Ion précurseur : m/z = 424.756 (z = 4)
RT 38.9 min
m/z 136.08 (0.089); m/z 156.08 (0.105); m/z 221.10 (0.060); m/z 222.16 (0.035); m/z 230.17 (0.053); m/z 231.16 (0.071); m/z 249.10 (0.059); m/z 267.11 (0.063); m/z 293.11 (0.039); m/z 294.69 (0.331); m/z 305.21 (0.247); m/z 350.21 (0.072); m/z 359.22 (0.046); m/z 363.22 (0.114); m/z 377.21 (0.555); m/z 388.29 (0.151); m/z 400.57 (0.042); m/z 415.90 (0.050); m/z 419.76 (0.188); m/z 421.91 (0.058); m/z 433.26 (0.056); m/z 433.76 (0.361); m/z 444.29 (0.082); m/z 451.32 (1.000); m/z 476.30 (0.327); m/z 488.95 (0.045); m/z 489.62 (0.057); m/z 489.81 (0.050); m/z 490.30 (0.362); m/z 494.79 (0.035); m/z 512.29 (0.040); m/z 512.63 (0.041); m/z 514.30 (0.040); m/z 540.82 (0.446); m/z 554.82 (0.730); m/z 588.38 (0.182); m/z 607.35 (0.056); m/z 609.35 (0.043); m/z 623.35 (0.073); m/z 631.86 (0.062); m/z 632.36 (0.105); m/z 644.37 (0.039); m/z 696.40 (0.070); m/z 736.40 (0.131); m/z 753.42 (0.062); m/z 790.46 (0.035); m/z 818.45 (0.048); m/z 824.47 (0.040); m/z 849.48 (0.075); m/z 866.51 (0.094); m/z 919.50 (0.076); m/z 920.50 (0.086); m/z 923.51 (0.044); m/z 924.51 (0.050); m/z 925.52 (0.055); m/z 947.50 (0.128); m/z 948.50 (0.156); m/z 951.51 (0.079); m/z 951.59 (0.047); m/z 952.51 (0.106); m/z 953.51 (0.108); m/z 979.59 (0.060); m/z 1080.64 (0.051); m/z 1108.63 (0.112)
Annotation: 451.32 -> y1; 588.38 -> y2; 294.69 -> y2++; 359.22 -> y3++; 231.16 -> b1++; 753.42 -> b3; 377.21 -> b3++; 866.51 -> b4; 433.76 -> b4++; 979.59 -> b5; 490.30 -> b5++; 1108.63 -> b6; 554.82 -> b6++; 623.35 -> b7++; 415.90 -> b7+++; 350.21 -> y3-H2O++; 609.35 -> y7-H2O++; 607.35 -> b2-NH3; 736.40 -> b3-NH3; 849.48 -> b4-NH3; 951.59 -> a5; 1080.64 -> a6; 249.10 -> internal EH-H2O; 267.11 -> internal EH; 293.11 -> internal YE; 136.08 -> Y immonium; 305.21 -> whole tag
Peptide: (+304.21)-RYELLEHK(+304.21)
Probability correct: 99%
Modified residues: a TMTpro tag on the N-terminus and a TMTpro tag on K8 | Formula: C65[13C]14H128N16[15N]4O20 | Theoretical neutral mass: 1694.9965 Da | Intensity explained: 60% | Bond coverage: 6 of 7

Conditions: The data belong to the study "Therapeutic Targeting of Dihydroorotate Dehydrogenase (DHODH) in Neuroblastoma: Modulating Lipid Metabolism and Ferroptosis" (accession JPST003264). Sample: Homo sapiens. Experimental condition: strain: SK-N-BE(2)C; material: cells; medium: DMEM with 10% fetal bovine serum; mixed conditions: Regorafenib vs DMSO vehicle, DHODH shRNA knockdown vs LacZ control; fraction: fraction 7. Protease for the digest: trypsin. MS/MS on Orbitrap Fusion Lumos, fragmentation by HCD.